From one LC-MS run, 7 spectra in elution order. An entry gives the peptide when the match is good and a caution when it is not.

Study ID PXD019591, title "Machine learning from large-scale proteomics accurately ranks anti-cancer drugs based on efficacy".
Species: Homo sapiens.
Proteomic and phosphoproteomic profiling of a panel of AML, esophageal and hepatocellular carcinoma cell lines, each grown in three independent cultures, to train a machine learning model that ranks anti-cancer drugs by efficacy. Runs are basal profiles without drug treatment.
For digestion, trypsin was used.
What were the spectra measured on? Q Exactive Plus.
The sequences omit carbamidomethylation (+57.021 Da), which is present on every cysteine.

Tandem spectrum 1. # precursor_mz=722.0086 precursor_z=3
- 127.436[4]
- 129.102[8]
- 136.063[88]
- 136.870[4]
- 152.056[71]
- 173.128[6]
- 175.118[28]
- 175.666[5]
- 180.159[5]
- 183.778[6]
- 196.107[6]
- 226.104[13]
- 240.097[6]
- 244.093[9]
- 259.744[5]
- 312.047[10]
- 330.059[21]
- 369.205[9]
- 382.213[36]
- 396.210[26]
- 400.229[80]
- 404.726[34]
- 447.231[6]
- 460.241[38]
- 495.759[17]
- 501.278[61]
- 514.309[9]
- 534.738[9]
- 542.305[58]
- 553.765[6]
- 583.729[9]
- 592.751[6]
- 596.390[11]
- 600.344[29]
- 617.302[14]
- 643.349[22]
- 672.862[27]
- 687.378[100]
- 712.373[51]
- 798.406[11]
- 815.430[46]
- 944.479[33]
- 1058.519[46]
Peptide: RQGSITS[Phospho]PQANEQSVTPQR, 99%
Mods: phosphorylation on S7
Bond coverage: 10 of 18
Residues the ladder does not order: R1-I5, S7-A10, P17-Q18
Ion assignments: [(175.118, "y1"), (244.093, "internal NE"), (400.229, "y3"), (501.278, "y4"), (514.309, "a5"), (542.305, "b5"), (600.344, "y5"), (643.349, "b6"), (687.378, "y6"), (712.373, "b7-H3PO4"), (798.406, "y7-NH3"), (815.430, "y7"), (944.479, "y8"), (1058.519, "y9")]

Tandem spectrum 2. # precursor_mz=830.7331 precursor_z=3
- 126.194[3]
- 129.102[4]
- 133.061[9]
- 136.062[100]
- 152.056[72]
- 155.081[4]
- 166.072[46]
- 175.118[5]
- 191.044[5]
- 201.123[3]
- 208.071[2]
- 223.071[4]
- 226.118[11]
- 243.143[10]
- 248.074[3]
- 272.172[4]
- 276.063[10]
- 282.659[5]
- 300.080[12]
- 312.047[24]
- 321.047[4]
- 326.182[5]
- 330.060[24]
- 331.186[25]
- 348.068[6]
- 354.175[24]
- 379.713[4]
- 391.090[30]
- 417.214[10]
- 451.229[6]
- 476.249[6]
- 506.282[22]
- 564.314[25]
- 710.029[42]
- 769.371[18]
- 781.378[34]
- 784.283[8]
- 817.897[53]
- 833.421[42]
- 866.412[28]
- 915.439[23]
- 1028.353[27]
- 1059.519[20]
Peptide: PGAQPLPPPPPSQS[Phospho]PEPTEPHPR, 90% or PGAQPLPPPPPS[Phospho]QSPEPTEPHPR, 10%
Too few site-determining ions to place the modification firmly.
Mods: phosphorylation on S14
Bond coverage: 10 of 22
Residues the ladder does not order: P1-G2, P7-S14, P15-E16, P17-E19, P20-H21
Ion assignments (first sequence): [(155.081, "b2"), (175.118, "y1"), (226.118, "b3"), (272.172, "y2"), (326.182, "a4"), (354.175, "b4"), (417.214, "y7^2+"), (451.229, "b5"), (476.249, "internal PPPPS"), (506.282, "y4"), (564.314, "b6"), (769.371, "y14-H3PO4^2+"), (817.897, "y15-H3PO4^2+"), (833.421, "y7"), (1059.519, "y9")]

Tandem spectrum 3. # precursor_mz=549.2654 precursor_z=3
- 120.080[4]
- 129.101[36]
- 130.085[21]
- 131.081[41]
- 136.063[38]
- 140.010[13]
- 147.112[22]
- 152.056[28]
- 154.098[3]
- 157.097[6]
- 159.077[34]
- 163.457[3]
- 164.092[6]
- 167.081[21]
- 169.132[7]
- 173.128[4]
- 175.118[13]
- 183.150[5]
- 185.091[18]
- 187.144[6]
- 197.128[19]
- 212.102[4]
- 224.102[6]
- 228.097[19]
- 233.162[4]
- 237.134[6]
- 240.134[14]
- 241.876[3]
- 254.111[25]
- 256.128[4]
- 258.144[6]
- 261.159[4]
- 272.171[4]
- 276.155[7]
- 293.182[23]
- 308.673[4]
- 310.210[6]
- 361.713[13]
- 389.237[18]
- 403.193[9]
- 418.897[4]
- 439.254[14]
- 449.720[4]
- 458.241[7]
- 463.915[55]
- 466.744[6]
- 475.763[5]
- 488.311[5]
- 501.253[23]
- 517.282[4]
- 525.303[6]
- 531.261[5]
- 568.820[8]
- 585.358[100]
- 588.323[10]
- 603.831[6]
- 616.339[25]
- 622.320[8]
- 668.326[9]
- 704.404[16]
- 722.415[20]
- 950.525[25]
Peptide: SAS[Phospho]PSSVEVHPVLEK, 95%
Mods: phosphorylation on S3
Bond coverage: 10 of 14
Residues the ladder does not order: S1-A2, S3-S5, E8-V9
Ion assignments: [(129.101, "y1-H2O"), (130.085, "y1-NH3"), (131.081, "a2"), (147.112, "y1"), (157.097, "internal PS-CO"), (159.077, "b2"), (167.081, "internal PS-H2O"), (169.132, "internal PV-CO"), (185.091, "internal PS"), (197.128, "internal PV"), (228.097, "b3-H3PO4"), (237.134, "internal VH"), (258.144, "y2-H2O"), (276.155, "y2"), (293.182, "y5^2+"), (310.210, "internal PVL"), (361.713, "y6^2+"), (389.237, "y3"), (439.254, "internal PVLE"), (475.763, "y8^2+"), (488.311, "y4"), (525.303, "y9^2+"), (568.820, "y10^2+"), (585.358, "y5"), (603.831, "y11-NH3^2+"), (704.404, "y6-H2O"), (722.415, "y6"), (950.525, "y8")]

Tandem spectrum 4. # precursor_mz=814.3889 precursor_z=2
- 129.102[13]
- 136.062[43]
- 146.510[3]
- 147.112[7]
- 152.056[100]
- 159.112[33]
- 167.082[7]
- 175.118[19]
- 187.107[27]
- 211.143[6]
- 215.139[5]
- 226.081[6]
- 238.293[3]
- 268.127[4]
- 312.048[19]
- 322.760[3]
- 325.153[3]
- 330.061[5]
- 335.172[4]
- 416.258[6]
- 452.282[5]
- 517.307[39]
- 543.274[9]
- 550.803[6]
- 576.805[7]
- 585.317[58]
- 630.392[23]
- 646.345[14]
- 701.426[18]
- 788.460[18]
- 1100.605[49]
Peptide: SVSSS[Phospho]PTNSAITQLR, 90%
Mods: phosphorylation on S5
Bond coverage: 8 of 14
Residues the ladder does not order: S1-V2, S3-S5, P6-N8, Q13-L14
Ion assignments: [(159.112, "a2"), (175.118, "y1"), (187.107, "b2"), (215.139, "internal IT"), (416.258, "y3"), (517.307, "y4"), (550.803, "y10^2+"), (585.317, "y11-H3PO4^2+"), (630.392, "y5"), (701.426, "y6"), (788.460, "y7"), (1100.605, "y10")]

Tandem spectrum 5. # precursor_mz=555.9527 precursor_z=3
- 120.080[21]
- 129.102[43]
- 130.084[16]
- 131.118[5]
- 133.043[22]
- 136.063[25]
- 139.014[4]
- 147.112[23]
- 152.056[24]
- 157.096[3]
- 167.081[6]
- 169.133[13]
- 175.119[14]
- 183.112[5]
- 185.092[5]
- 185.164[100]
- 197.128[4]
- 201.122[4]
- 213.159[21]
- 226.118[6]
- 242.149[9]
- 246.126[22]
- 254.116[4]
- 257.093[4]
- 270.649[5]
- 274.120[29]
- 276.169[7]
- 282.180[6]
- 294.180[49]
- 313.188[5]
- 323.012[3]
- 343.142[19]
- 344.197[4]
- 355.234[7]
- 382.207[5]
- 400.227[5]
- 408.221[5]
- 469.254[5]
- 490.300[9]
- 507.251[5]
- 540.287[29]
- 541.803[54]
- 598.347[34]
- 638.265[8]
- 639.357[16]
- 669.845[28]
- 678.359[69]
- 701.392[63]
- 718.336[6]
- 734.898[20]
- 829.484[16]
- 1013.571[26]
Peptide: VLCIS[Phospho]PSKPNPVFK, 99%
Mods: phosphorylation on S5
Bond coverage: 8 of 13
Residues the ladder does not order: V1-L2, C3-S5, P6-S7, P9-N10
Ion assignments: [(120.080, "imm(F)"), (129.102, "y1-H2O"), (130.084, "y1-NH3"), (133.043, "imm(C(cam))"), (147.112, "y1"), (157.096, "internal PS-CO"), (167.081, "internal PS-H2O"), (185.092, "internal PS"), (185.164, "a2"), (197.128, "y3^2+"), (213.159, "b2"), (246.126, "internal LC-CO"), (274.120, "internal LC"), (276.169, "y2-H2O"), (294.180, "y2"), (313.188, "internal PSK"), (344.197, "internal PVF"), (408.221, "internal PNPV"), (490.300, "y4"), (541.803, "y10-H3PO4^2+"), (598.347, "y11-H3PO4^2+"), (678.359, "y12-H3PO4^2+"), (701.392, "y6"), (718.336, "y12-H2O^2+"), (734.898, "y13-H3PO4^2+"), (829.484, "y7"), (1013.571, "y9")]

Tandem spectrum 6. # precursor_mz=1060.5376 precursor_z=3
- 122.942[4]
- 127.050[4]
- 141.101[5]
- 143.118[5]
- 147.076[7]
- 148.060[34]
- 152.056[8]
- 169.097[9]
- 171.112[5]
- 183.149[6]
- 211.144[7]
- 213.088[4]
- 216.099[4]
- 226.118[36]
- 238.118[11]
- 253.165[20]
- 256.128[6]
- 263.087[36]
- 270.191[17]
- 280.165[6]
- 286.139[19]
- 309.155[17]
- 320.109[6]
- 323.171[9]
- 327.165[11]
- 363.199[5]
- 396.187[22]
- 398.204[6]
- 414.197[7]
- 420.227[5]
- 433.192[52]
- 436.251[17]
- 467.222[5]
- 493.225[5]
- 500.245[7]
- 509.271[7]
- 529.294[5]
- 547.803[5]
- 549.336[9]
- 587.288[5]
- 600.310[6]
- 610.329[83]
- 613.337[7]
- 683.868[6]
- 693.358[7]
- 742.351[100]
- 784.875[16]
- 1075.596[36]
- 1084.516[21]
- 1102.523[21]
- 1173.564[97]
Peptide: IRPSSS[Phospho]PPTVAPASASLPQPILSNQGILGDE, 60% or IRPSS[Phospho]SPPTVAPASASLPQPILSNQGILGDE, 15% or IRPS[Phospho]SSPPTVAPASASLPQPILSNQGILGDE, 10%
Too few site-determining ions to place the modification firmly.
Ion assignments (first sequence): [(141.101, "internal AP-CO"), (143.118, "internal VA-CO"), (148.060, "y1"), (169.097, "internal AP"), (171.112, "internal VA"), (183.149, "internal LP-CO"), (211.144, "internal LP"), (226.118, "internal PQ"), (238.118, "internal PAS-H2O"), (253.165, "b2-NH3"), (256.128, "internal PAS"), (263.087, "y2"), (270.191, "b2"), (286.139, "internal LGD"), (320.109, "y3"), (323.171, "internal PQP"), (327.165, "internal APAS"), (414.197, "internal PASAS"), (433.192, "y4"), (436.251, "internal LPQP"), (493.225, "b9-H2O^2+"), (549.336, "internal PQPIL"), (587.288, "b11^2+"), (610.329, "b6-H3PO4"), (784.875, "b16-H2O^2+"), (1075.596, "b11-H3PO4"), (1084.516, "b10-H2O"), (1102.523, "b10"), (1173.564, "b11")]

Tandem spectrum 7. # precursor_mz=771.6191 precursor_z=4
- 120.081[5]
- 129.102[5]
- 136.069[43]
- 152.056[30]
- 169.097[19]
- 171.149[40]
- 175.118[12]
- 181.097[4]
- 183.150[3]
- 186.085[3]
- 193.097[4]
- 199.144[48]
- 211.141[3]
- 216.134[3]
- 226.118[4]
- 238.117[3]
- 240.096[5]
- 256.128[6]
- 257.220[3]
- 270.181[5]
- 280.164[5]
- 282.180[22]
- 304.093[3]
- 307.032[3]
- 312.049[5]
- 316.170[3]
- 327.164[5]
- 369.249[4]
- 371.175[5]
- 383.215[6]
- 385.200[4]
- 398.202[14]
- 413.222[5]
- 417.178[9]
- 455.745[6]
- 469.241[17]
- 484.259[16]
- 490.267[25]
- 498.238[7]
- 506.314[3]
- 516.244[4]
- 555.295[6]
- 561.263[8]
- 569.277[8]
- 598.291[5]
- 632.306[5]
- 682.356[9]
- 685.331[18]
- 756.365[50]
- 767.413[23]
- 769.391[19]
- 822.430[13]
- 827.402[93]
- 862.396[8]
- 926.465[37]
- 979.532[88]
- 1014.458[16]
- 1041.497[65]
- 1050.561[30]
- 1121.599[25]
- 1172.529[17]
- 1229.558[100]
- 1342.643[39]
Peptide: SKS[Phospho]LS[Phospho]PSLLGYQ[Deamidated]QPALMAAPLSLADAHR, 35% or SKS[Phospho]LS[Phospho]PSLLGYQQ[Deamidated]PALMAAPLSLADAHR, 30% or SKS[Phospho]LS[Phospho]PSLLGYQQPALMAAPLSLADAHR isolated at M+1, 5%
The 1 Da shift has two readings: isotope or deamidation.
Ion assignments (first sequence): [(175.118, "y1"), (216.134, "b2"), (240.096, "b4-NH3^2+"), (282.180, "internal PAL"), (316.170, "internal ALM"), (371.175, "internal MAAP"), (383.215, "y3"), (385.200, "y7^2+"), (413.222, "internal PALM"), (484.259, "internal PALMA"), (490.267, "y9^2+"), (498.238, "y4"), (555.295, "internal PALMAA"), (569.277, "y5"), (598.291, "b11-H3PO4^2+"), (682.356, "y6"), (767.413, "y15^2+"), (769.391, "y7"), (822.430, "y16-H2O^2+"), (862.396, "b8-H3PO4"), (979.532, "y9"), (1050.561, "y10"), (1121.599, "y11")]